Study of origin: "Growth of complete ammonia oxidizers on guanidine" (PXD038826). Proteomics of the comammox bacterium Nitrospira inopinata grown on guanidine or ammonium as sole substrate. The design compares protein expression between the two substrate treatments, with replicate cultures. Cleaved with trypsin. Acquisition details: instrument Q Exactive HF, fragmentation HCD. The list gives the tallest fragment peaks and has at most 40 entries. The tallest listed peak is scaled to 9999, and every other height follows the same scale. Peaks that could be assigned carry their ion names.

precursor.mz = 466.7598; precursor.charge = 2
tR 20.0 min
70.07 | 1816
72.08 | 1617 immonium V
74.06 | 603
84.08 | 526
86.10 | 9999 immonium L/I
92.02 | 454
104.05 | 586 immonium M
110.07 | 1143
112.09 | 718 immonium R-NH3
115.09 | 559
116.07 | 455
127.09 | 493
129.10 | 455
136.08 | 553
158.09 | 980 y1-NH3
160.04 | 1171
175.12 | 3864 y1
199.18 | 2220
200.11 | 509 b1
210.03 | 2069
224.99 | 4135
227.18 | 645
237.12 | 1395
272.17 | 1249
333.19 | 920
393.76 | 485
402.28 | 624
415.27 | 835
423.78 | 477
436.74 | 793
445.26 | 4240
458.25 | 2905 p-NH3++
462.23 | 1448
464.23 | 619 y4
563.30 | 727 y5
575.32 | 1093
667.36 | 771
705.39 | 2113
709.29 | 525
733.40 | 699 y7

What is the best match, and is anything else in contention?
  (carb)-RGIVSMAR (confidence 85%)